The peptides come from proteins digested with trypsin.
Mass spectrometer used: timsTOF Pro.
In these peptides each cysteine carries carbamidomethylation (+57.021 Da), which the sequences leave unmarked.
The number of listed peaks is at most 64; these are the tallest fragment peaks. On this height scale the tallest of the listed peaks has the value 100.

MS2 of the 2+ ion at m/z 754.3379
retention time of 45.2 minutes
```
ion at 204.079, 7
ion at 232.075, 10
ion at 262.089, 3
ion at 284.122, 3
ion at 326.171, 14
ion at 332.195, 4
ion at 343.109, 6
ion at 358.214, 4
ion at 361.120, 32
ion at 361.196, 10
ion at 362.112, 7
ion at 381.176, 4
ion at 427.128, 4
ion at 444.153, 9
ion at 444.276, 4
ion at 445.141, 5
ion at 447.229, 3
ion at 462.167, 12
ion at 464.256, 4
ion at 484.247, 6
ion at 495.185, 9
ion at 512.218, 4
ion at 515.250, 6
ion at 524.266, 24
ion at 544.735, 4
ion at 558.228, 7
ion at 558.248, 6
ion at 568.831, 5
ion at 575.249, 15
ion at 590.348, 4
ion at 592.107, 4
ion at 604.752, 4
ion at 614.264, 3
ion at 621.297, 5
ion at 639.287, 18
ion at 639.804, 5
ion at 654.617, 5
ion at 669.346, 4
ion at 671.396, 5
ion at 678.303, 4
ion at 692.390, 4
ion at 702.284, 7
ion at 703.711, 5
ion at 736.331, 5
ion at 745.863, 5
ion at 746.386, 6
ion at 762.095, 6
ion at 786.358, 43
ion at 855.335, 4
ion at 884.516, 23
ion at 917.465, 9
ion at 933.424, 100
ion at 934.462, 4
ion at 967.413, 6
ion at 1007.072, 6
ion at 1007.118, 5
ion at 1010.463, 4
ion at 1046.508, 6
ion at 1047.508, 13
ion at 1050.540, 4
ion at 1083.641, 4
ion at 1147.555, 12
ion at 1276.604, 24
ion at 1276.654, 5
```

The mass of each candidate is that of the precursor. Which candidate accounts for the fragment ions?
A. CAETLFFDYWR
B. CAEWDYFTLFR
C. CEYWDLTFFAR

A, i.e. CAETLFFDYWR. Count the b and y ions that match: 12 for A, 4 for B and 0 for C.

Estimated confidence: almost certain
Matched peaks: 204.079 is a2; 232.075 is b2; 343.109 is b3-H2O; 361.120 is b3; 361.196 is y2; 444.153 is b4-H2O; 462.167 is b4; 515.250 is y7-NH3^2+; 524.266 is y3; 575.249 is b5; 639.287 is y4; 786.358 is y5; 933.424 is y6; 1046.508 is y7; 1147.555 is y8; 1276.604 is y9